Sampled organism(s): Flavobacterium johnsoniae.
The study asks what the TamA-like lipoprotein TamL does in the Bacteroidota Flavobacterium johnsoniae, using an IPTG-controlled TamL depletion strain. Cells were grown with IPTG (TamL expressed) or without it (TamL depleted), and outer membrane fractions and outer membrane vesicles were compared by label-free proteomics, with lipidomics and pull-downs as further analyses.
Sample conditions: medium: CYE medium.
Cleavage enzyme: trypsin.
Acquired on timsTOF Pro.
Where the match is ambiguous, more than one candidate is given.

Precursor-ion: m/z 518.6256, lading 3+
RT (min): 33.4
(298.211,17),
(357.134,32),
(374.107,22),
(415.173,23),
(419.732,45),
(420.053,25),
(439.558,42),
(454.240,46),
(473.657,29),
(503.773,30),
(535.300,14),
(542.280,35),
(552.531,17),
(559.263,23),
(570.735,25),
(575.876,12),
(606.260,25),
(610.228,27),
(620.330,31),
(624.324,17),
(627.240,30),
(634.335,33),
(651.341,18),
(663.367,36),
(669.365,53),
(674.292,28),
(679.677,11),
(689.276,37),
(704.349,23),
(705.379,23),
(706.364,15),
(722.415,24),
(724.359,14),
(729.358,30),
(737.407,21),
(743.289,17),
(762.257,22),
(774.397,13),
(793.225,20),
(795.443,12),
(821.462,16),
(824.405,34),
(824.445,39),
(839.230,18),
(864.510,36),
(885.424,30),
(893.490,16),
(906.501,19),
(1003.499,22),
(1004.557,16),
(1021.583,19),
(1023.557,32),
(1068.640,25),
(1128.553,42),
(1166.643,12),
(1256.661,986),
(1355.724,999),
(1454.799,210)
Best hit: VVVPRPNSATISADK - good
PTMs: none; Molecular formula: C67H116N20O22; Monoisotopic mass: 1552.8573 Da; Intensity explained: 68%; Bond coverage: 7 of 14
Matched peaks: y6 634.34, y7 +A 705.38, y10 +PNS 1003.50, y12 +PR 1256.66, y13 +V 1355.72, y14 +V 1454.80, b3 +VVV 298.21, b10 1021.58, y8-H2O 774.40, y12-NH3++ 620.33, y13-H2O++ 669.37, b10-NH3 1004.56